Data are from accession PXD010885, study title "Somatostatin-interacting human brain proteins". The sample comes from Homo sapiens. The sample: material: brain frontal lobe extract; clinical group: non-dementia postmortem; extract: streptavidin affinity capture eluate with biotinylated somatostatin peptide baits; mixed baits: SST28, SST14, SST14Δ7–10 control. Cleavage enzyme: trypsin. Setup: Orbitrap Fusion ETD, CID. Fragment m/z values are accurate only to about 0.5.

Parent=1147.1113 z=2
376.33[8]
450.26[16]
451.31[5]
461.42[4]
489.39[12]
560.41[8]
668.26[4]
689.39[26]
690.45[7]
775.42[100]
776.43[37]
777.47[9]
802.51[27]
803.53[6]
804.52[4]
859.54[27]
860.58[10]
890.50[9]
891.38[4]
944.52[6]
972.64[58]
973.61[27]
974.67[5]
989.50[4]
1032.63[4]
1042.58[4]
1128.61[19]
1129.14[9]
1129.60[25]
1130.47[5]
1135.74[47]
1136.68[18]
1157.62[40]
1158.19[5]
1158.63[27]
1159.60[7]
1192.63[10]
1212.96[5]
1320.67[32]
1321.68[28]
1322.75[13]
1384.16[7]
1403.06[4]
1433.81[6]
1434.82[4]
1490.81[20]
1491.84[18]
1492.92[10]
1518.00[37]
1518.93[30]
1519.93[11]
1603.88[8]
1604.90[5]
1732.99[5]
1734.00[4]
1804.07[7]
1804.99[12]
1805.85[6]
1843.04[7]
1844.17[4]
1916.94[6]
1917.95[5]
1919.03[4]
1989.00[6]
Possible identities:
1) [+304.2054]-AIAELGIYPAVDPLDSTSR isolated at M+1 - 90%
Modifications: an iTRAQ 8-plex tag on the N-terminus
Elemental formula: C95[13C]7H166N25[15N]O33
Calculated monoisotopic mass: 2291.2316 Da
Intensity explained: 78%
Backbone bonds with an ion: 12 of 18
Source protein: ATP synthase F(1) complex subunit beta, mitochondrial (ATP5F1B, P06576)
Taxon: Homo sapiens
Residues the ladder does not order: P9-A10, P13-D15, S16-R19
Explained peaks: {"376.33": "b1", "450.26": "y4", "451.31": "y4 isotope", "461.42": "a2", "489.39": "b2", "560.41": "b3", "689.39": "b4", "690.45": "b4 isotope", "775.42": "y7", "776.43": "y7 isotope", "802.51": "b5", "803.53": "b5 isotope", "859.54": "b6", "860.58": "b6 isotope", "890.50": "y8", "891.38": "y8 isotope", "944.52": "a7", "972.64": "b7", "973.61": "b7 isotope", "989.50": "y9", "1042.58": "y10-H2O", "1135.74": "b8", "1136.68": "b8 isotope", "1157.62": "y11", "1320.67": "y12", "1321.68": "y12 isotope", "1433.81": "y13", "1434.82": "y13 isotope", "1490.81": "y14", "1491.84": "y14 isotope", "1518.00": "b12", "1518.93": "b12 isotope", "1603.88": "y15", "1604.90": "y15 isotope", "1732.99": "y16", "1734.00": "y16 isotope", "1804.07": "y17", "1843.04": "b15", "1844.17": "b15 isotope", "1916.94": "y18", "1917.95": "y18 isotope"}